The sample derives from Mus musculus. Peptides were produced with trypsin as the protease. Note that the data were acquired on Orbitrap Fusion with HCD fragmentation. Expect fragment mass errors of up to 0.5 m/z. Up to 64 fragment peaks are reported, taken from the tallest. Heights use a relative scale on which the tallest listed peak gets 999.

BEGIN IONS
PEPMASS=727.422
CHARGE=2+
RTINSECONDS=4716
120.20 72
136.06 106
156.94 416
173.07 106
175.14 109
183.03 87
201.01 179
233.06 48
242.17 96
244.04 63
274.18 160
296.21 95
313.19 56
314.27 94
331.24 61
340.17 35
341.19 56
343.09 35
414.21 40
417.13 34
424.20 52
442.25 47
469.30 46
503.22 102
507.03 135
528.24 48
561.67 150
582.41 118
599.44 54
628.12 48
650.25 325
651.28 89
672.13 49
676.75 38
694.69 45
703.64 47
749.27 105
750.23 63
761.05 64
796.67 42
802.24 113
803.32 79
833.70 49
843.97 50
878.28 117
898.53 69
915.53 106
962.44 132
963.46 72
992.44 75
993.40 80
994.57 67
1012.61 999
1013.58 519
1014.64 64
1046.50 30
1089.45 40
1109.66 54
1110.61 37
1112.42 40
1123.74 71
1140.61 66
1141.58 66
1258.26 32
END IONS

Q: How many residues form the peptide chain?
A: Residue count: 13.

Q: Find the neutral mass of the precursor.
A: 1452.829 Da, i.e. (m/z − 1.00728) × 2.

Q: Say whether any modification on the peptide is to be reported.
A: No modification to report.

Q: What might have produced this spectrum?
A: EALQPLSSLQVLR (98%)

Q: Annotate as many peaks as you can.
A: 156.94: y(1)-H2O, 173.07: a(2), 175.14: y(1), 183.03: b(2)-H2O, 201.01: b(2), 296.21: b(3)-H2O, 314.27: b(3), 414.21: a(4), 424.20: b(4)-H2O, 442.25: b(4), 507.03: y(9)++, 802.24: y(7), 898.53: y(8)-NH3, 915.53: y(8), 1012.61: y(9), 1013.58: y(9) M+1, 1123.74: y(10)-NH3, 1140.61: y(10)

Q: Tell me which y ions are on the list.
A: y1, y7, y8, y9 and y10.

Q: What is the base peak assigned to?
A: At m/z 1012.61 the ion is y(9), which denotes the last 9 residues (PLSSLQVLR), charge 1+.

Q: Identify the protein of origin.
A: Leucine-rich repeat-containing protein 24 (Lrrc24, Q8BHA1), residues 196 to 208.

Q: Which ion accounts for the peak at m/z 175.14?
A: Assignment for m/z 175.14: y(1), i.e. the last residue (R), charge 1+.